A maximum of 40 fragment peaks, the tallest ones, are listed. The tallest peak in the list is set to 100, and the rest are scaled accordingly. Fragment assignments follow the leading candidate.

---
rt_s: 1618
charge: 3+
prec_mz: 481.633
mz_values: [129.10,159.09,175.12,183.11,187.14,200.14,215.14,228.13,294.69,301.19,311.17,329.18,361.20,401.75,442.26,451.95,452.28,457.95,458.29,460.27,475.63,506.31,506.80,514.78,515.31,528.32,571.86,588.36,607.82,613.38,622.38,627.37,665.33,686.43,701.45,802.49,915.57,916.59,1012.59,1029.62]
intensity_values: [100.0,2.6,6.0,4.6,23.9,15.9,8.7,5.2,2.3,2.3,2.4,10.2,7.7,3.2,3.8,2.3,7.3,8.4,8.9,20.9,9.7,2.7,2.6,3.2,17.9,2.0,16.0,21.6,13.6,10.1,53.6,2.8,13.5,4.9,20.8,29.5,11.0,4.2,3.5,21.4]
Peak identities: {"imm(W)": 159.09, "y1": 175.12, "b2-NH3": 183.11, "TL-CO internal": 187.14, "b2": 200.14, "TL internal": 215.14, "LN internal": 228.13, "y4^2": 294.69, "b3": 301.19, "TLN-H2O internal": 311.17, "TLN internal": 329.18, "y2": 361.20, "y6^2": 401.75, "TLNL internal": 442.26, "y11^3": 457.95, "y7^2": 458.29, "y3": 460.27, "parent-H2O^3": 475.63, "y8-H2O^2": 506.31, "y8-NH3^2": 506.80, "y8^2": 515.31, "b5": 528.32, "y9^2": 571.86, "y4": 588.36, "y10-H2O^2": 613.38, "y10^2": 622.38, "y11^2": 686.43, "y5": 701.45, "y6": 802.49, "y7": 915.57, "y8-NH3": 1012.59, "y8": 1029.62}
Shortlist:
#1 AKTLNLTLKVWR | 0.99
Mods: none; Formula: C67H115N19O16; Calculated mass: 1441.8769 Da; Explained intensity: 71%; Cleavages seen: 11 of 11; Species: Akkermansia muciniphila; Neutral mass: 1441.877 Da; Residues whose order the peaks leave open: none

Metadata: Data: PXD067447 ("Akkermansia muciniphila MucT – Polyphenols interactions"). Source organism: Akkermansia muciniphila ATCC BAA-835. Sample conditions: strain: MucT (ATCC BAA-835); material: cells; medium: basal medium; treatment: vehicle control; time: 12 h. Peptides were generated by digestion with trypsin. These are HCD spectra acquired on Orbitrap Exploris 480.